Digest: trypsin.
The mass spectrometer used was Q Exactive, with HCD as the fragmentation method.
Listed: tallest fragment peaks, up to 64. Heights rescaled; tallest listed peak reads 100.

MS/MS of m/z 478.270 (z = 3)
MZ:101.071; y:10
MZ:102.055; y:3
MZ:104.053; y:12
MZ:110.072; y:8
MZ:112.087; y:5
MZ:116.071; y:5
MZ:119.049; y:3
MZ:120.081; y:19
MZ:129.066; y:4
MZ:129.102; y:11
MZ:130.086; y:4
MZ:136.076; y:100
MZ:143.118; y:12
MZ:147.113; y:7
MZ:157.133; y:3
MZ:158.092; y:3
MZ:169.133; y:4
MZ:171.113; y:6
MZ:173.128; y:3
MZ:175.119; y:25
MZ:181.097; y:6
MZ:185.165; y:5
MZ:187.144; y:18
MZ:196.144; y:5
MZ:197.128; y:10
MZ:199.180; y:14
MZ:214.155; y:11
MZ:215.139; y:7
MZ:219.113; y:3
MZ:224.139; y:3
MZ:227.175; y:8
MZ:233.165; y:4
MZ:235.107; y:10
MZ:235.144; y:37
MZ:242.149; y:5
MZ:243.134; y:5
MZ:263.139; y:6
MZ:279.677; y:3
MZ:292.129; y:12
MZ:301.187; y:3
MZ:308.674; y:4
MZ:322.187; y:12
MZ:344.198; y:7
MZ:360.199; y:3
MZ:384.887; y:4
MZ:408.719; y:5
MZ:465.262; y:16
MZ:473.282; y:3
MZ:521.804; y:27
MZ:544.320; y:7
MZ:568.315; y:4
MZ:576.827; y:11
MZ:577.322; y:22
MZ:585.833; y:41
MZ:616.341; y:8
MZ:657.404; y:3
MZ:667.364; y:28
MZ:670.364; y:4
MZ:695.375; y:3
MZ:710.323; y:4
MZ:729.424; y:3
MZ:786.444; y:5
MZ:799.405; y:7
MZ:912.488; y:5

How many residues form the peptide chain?
11 residues.

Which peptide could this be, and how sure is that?
VYQIIEEINRR
Match confidence: near certain

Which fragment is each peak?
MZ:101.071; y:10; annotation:Q immonium
MZ:102.055; y:3; annotation:E immonium
MZ:104.053; y:12; annotation:n/a
MZ:110.072; y:8; annotation:n/a
MZ:112.087; y:5; annotation:R-NH3 immonium
MZ:116.071; y:5; annotation:n/a
MZ:119.049; y:3; annotation:n/a
MZ:120.081; y:19; annotation:n/a
MZ:129.066; y:4; annotation:n/a
MZ:129.102; y:11; annotation:n/a
MZ:130.086; y:4; annotation:n/a
MZ:136.076; y:100; annotation:Y immonium
MZ:143.118; y:12; annotation:n/a
MZ:147.113; y:7; annotation:n/a
MZ:157.133; y:3; annotation:n/a
MZ:158.092; y:3; annotation:y1-NH3
MZ:169.133; y:4; annotation:n/a
MZ:171.113; y:6; annotation:n/a
MZ:173.128; y:3; annotation:n/a
MZ:175.119; y:25; annotation:y1
MZ:181.097; y:6; annotation:n/a
MZ:185.165; y:5; annotation:n/a
MZ:187.144; y:18; annotation:n/a
MZ:196.144; y:5; annotation:n/a
MZ:197.128; y:10; annotation:n/a
MZ:199.180; y:14; annotation:int. II-CO
MZ:214.155; y:11; annotation:int. QI-CO
MZ:215.139; y:7; annotation:int. IE-CO
MZ:219.113; y:3; annotation:n/a
MZ:224.139; y:3; annotation:n/a
MZ:227.175; y:8; annotation:int. II
MZ:233.165; y:4; annotation:n/a
MZ:235.107; y:10; annotation:n/a
MZ:235.144; y:37; annotation:a2
MZ:242.149; y:5; annotation:int. QI
MZ:243.134; y:5; annotation:int. IE
MZ:263.139; y:6; annotation:b2
MZ:279.677; y:3; annotation:y4++
MZ:292.129; y:12; annotation:int. YQ
MZ:301.187; y:3; annotation:n/a
MZ:308.674; y:4; annotation:n/a
MZ:322.187; y:12; annotation:n/a
MZ:344.198; y:7; annotation:y5++
MZ:360.199; y:3; annotation:n/a
MZ:384.887; y:4; annotation:n/a
MZ:408.719; y:5; annotation:y6++
MZ:465.262; y:16; annotation:y7++
MZ:473.282; y:3; annotation:n/a
MZ:521.804; y:27; annotation:y8++
MZ:544.320; y:7; annotation:n/a
MZ:568.315; y:4; annotation:n/a
MZ:576.827; y:11; annotation:y9-H2O++
MZ:577.322; y:22; annotation:y9-NH3++
MZ:585.833; y:41; annotation:y9++
MZ:616.341; y:8; annotation:n/a
MZ:657.404; y:3; annotation:n/a
MZ:667.364; y:28; annotation:y10++
MZ:670.364; y:4; annotation:y5-NH3
MZ:695.375; y:3; annotation:n/a
MZ:710.323; y:4; annotation:n/a
MZ:729.424; y:3; annotation:n/a
MZ:786.444; y:5; annotation:n/a
MZ:799.405; y:7; annotation:y6-NH3
MZ:912.488; y:5; annotation:y7-NH3

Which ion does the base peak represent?
m/z 136.076 is assigned as Y immonium, that is, the immonium ion of tyrosine.